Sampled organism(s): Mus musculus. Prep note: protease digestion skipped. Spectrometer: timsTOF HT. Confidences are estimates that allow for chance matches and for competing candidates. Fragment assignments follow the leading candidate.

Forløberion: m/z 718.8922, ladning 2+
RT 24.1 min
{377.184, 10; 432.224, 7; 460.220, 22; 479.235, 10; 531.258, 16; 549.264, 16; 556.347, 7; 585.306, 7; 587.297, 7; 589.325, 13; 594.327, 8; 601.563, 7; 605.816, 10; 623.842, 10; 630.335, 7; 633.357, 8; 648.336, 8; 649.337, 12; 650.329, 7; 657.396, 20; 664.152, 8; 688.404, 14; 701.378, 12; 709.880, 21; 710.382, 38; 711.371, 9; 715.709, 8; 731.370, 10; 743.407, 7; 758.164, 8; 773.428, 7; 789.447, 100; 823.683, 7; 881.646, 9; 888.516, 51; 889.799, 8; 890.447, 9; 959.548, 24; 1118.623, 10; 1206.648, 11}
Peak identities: y7 (688.404) | y8 +T (789.447) | y9 +V (888.516) | y10 +A (959.548) | b4 (377.184) | b6 +TA (549.264) | b7 +V (648.336) | y13-18^2 (623.842) | b5-18 (460.220) | b6-18 (531.258) | b7-18 (630.335) | b8-18 (731.370) | b13-18^2 (594.327) | prec-18^2 (709.880) | prec-17^2 (710.382)
Matches:
1. ATFGTAVTSAKVAVN, probability 90%
Precursor error: +1.9 ppm | Cleavages seen: 5 of 14 | Protein match: Serine hydrolase BPHL (Bphl, Q8R164) | Protein positions: 33-47 | Taxon: Mus musculus | Precursor neutral mass: 1435.770 Da | Order taken from the database: A1-G4, S9-N15